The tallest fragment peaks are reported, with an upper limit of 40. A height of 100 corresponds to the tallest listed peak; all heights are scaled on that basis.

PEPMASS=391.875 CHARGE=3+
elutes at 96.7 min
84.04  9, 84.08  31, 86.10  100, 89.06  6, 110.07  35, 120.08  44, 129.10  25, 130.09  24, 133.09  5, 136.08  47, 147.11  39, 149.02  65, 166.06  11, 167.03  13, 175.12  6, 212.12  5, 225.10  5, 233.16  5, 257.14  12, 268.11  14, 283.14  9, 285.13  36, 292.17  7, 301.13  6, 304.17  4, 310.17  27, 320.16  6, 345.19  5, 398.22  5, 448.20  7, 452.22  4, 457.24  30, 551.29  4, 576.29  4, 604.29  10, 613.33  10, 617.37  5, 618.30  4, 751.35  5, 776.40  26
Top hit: LFHYGVFYK
Chance of being right: 99%
Next best: -
Monoisotopic mass: 1172.6019 Da
Explained intensity: 74%
Bond coverage: 6 of 8
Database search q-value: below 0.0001
Neutral mass: 1172.603 Da
Order not fixed by the main ion series: L1-F2, V6-F7
Identified fragments:
* 147.11 = y1
* 310.17 = y2
* 613.33 = y5
* 776.40 = y6
* 457.24 = y7^2+
* 398.22 = b3
* 618.30 = b5
* 129.10 = y1-H2O
* 130.09 = y1-NH3
* 292.17 = y2-H2O
* 233.16 = a2
* 257.14 = int FH-CO
* 285.13 = int FH
* 301.13 = int HY
* 304.17 = int GVF
* 320.16 = int YGV
* 448.20 = int FHY
* 84.08 = K-NH3 immonium
* 86.10 = L/I immonium
* 110.07 = H immonium
* 120.08 = F immonium
* 136.08 = Y immonium

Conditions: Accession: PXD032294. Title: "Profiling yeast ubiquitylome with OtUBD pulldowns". This one is from Saccharomyces cerevisiae. Sample conditions: material: whole cell lysate, affinity pulldown eluate; medium: YPD; time: mid-exponential phase. Digest: trypsin. Instrument for these spectra: Q Exactive.